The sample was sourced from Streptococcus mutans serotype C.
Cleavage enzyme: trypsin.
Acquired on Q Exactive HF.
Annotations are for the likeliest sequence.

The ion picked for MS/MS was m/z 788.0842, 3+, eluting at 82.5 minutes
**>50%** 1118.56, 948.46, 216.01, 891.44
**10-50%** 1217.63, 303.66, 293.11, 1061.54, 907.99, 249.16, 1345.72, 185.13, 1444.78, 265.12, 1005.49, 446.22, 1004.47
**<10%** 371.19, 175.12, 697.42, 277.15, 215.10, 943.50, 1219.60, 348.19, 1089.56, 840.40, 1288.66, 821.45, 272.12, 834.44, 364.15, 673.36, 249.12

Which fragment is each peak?
y_1 at 175.12, y_8 at 891.44, y_8++ at 446.22, y_9 at 948.46, y_10 at 1061.54, y_11 at 1118.56, y_12 at 1217.63, y_13 at 1345.72, y_13++ at 673.36, y_14 at 1444.78, y_18++ at 907.99, y_19++ at 943.50, y_21++ at 1089.56, b_2 at 185.13, b_3 at 348.19, int(VD) at 215.10, int(LY-CO) at 249.16, int(YE-CO) at 265.12, int(GVD) at 272.12, int(LY) at 277.15, int(YE) at 293.11, int(YEA) at 364.15, int(GVDV) at 371.19

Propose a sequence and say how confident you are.
  ALYEAGVDVVKVGIGPGSIC[Carbamidomethyl]TTR (prob. 99%)